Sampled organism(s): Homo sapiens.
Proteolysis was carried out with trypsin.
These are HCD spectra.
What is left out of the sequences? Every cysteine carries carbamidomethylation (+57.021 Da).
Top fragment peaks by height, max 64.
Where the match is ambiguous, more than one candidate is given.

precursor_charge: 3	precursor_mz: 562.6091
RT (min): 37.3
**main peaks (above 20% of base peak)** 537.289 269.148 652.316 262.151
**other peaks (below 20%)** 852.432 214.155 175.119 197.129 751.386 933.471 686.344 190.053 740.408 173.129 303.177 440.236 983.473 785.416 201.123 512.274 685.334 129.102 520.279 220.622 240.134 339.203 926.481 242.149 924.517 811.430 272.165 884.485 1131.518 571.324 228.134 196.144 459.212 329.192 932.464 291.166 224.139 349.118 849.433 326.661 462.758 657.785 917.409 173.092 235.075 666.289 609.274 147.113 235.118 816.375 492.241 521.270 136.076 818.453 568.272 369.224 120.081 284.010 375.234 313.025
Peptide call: QLLNSM(ox)MTVDPHQR
Match confidence: 99%
Alternative assignments: -
PTMs: oxidation on M6 | Theoretical neutral mass: 1684.8025 Da | Precursor mass error: +1.8 ppm | Matched intensity: 59% | Protein match: Serine/threonine-protein kinase 16 (STK16, O75716) | Taxon: Homo sapiens | Precursor neutral mass: 1684.805 Da
Peak assignments: 175.12 -> y1, 303.18 -> y2, 440.24 -> y3, 220.62 -> y3++, 537.29 -> y4, 269.15 -> y4++, 652.32 -> y5, 326.66 -> y5++, 751.39 -> y6, 852.43 -> y7, 983.47 -> y8, 492.24 -> y8++, 609.27 -> y10++, 666.29 -> y11++, 242.15 -> b2, 657.79 -> y11-NH3++, 224.14 -> b2-H2O, 685.33 -> b6-H2O, 816.38 -> b7-H2O, 1131.52 -> b10-H2O, 214.16 -> a2, 173.13 -> internal TV-CO, 201.12 -> internal TV, 228.13 -> internal LN, 235.08 -> internal SM(ox), 235.12 -> internal PH, 349.12 -> internal NSM(ox)